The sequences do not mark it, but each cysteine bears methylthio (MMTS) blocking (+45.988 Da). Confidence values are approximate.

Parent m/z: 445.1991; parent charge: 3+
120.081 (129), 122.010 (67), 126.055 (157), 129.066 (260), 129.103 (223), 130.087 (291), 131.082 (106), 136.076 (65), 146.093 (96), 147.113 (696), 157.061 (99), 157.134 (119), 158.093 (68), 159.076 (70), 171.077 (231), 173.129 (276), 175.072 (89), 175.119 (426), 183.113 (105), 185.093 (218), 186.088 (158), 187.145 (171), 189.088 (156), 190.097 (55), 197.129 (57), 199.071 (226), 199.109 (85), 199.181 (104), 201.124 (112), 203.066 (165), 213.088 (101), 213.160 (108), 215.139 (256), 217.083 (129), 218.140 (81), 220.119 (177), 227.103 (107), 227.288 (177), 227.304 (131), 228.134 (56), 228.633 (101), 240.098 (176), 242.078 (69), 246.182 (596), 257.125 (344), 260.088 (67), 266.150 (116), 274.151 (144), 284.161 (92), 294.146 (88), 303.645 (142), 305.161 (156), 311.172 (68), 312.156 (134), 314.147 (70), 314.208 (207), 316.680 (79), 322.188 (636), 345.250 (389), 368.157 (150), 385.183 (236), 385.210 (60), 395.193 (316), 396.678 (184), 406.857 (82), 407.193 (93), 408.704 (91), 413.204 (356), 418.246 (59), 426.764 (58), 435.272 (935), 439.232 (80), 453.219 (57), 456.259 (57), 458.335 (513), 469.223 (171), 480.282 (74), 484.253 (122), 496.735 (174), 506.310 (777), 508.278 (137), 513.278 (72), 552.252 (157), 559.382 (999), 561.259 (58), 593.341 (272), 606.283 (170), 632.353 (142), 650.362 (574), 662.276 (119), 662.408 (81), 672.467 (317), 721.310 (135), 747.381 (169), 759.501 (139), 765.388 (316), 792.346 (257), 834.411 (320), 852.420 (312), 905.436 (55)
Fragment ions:
  175.119 y1 +R
  469.223 y3 +MY
  606.283 y4 +H
  303.645 y4++
  721.310 y5 +D
  792.346 y6 +A
  396.678 y6++
  905.436 y7 +I
  453.219 y7++
  496.735 y8++ +S
  561.259 y9++ +E
  406.857 y10+++ +P
  213.088 b2 +DP
  158.093 y1-NH3
  552.252 y9-H2O++
  185.093 a2
  136.076 Imm-Y
  407.193 y10+++ M+1
Proposed peptide: DPESIADHMYR (probable, 90%)
Calculated monoisotopic mass: 1332.5769 Da | Share of listed intensity explained: 13% | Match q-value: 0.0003 | Precursor neutral mass: 1332.575 Da | Stretches of unproven order: M9-Y10

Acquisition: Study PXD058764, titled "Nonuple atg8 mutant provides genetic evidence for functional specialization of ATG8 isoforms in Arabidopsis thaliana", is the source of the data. The sample is from Arabidopsis thaliana. Experimental condition: strain: Col-0; material: seedlings, 7-day-old; extract: streptavidin pull-down of biotinylated proteins, on-bead trypsin digest. The protease used was trypsin. Mass spectrometer: Orbitrap Exploris 480. Fragmentation method: HCD.